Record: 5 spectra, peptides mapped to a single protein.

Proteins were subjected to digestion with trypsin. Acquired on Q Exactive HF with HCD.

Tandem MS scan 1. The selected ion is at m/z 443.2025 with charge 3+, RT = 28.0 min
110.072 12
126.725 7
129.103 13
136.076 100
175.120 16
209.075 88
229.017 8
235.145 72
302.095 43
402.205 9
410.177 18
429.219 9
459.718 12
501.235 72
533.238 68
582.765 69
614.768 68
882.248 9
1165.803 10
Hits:
1. VYM(ox)DDEERVR	0.99
Ion assignments: 136.076 = immonium Y, 175.120 = y1, 235.145 = a2, 402.205 = y6^2+, 410.177 = b3, 459.718 = y7^2+, 501.235 = y8-64^2+, 533.238 = y8^2+, 614.768 = y9^2+

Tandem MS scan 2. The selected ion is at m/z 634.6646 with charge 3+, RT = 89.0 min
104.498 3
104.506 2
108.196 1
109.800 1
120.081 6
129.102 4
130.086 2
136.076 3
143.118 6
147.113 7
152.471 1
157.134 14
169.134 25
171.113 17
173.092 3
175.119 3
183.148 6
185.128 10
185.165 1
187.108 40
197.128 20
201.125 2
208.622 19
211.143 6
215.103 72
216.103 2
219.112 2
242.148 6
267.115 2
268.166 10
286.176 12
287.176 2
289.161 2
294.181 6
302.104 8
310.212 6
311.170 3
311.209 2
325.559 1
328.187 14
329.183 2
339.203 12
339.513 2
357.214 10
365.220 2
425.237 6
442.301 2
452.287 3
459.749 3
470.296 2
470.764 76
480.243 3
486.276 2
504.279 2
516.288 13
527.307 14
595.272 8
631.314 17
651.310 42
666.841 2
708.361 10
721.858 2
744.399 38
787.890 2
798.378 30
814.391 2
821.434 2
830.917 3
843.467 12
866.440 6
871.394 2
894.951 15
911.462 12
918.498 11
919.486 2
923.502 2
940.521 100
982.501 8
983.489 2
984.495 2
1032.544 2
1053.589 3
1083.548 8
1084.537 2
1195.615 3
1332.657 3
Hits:
1. LGASLQHYNPLIDDAFK	0.99
Ion assignments: 120.081 = immonium F, 129.102 = y1-18, 130.086 = y1-17, 136.076 = immonium Y, 143.118 = a2, 147.113 = y1, 171.113 = b2, 242.148 = b3, 294.181 = y2, 311.170 = b4-18, 329.183 = b4, 365.220 = y3, 459.749 = y8^2+, 480.243 = y4, 595.272 = y5, 666.841 = y11^2+, 708.361 = y6, 721.858 = y12-18^2+, 821.434 = y7, 830.917 = y14^2+, 866.440 = y15^2+, 894.951 = y16^2+, 918.498 = y8, 984.495 = b9, 1032.544 = y9, 1195.615 = y10, 1332.657 = y11

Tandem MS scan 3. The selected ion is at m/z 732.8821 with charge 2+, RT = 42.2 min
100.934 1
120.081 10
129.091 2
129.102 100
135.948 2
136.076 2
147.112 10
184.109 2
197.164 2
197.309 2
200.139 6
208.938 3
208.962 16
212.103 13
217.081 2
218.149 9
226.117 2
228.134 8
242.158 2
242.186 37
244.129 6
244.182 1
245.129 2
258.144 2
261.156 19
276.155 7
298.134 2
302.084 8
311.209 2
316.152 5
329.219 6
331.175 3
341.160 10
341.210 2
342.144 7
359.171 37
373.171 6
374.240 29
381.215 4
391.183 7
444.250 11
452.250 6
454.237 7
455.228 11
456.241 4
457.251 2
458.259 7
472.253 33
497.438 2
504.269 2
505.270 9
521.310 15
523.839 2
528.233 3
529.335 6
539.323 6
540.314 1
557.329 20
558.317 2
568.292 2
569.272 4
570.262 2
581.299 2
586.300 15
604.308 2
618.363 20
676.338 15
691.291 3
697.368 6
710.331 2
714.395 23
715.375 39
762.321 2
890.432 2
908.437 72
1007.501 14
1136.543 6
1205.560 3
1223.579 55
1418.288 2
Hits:
1. LKSEVPTEEAYAK	0.99
Ion assignments: 129.102 = y1-18, 136.076 = immonium Y, 147.112 = y1, 200.139 = y2-18, 218.149 = y2, 242.186 = b2, 311.209 = b3-18, 316.152 = int SEV, 329.219 = b3, 381.215 = y3, 452.250 = y4, 458.259 = b4, 528.233 = int PTEEA, 529.335 = a5, 539.323 = b5-18, 557.329 = b5, 581.299 = y5, 676.338 = y12^2+, 691.291 = int PTEEAY, 710.331 = y6, 890.432 = y8-18, 908.437 = y8, 1007.501 = y9, 1136.543 = y10, 1205.560 = y11-18, 1223.579 = y11

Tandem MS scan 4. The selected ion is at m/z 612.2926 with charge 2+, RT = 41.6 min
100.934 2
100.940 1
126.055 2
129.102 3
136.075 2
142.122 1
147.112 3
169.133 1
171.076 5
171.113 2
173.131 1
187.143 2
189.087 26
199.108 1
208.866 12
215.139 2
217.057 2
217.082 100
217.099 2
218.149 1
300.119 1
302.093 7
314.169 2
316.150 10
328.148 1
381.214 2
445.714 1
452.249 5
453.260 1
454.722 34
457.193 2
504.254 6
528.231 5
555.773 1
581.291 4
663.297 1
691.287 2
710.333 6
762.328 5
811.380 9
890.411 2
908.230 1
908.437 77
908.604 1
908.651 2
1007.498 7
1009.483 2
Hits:
1. SEVPTEEAYAK	0.99
Ion assignments: 129.102 = y1-18, 136.075 = immonium Y, 147.112 = y1, 171.113 = int PT-28, 189.087 = a2, 199.108 = int PT, 217.082 = b2, 218.149 = y2, 316.150 = b3, 328.148 = int PTE, 381.214 = y3, 445.714 = y8-18^2+, 452.249 = y4, 454.722 = y8^2+, 457.193 = int PTEE, 504.254 = y9^2+, 528.231 = int PTEEA, 581.291 = y5, 691.287 = int PTEEAY, 710.333 = y6, 811.380 = y7, 890.411 = y8-18, 908.437 = y8, 1007.498 = y9

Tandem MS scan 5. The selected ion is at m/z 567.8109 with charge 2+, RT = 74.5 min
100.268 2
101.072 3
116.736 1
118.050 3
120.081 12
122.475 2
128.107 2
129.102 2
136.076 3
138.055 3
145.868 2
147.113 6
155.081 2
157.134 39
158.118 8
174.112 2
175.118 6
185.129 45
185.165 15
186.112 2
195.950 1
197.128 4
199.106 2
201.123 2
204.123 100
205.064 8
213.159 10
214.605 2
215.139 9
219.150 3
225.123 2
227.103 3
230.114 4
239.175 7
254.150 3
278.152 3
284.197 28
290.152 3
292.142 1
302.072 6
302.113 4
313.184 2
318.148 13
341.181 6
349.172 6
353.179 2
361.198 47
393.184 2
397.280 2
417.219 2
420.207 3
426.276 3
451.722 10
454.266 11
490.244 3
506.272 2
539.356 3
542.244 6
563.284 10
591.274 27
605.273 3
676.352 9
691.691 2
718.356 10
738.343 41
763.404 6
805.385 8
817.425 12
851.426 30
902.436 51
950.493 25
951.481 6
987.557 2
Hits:
1. AIVLFGNASDK	0.99
Ion assignments: 120.081 = immonium F, 129.102 = y1-18, 147.113 = y1, 157.134 = a2, 185.129 = b2, 284.197 = b3, 349.172 = y3, 397.280 = b4, 420.207 = y4, 591.274 = y6, 738.343 = y7, 851.426 = y8, 950.493 = y9

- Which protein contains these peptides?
  Nitroreductase (BSQ49_00535, A0A3Q8CAT6, Liquorilactobacillus hordei).

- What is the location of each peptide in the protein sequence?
  AIVLFGNASDK (51-61), LKSEVPTEEAYAK (70-82), SEVPTEEAYAK (72-82), LGASLQHYNPLIDDAFK (144-160), VYMDDEERVR (188-197).

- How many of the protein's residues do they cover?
  They account for 51 of the protein's 201 residues (25%).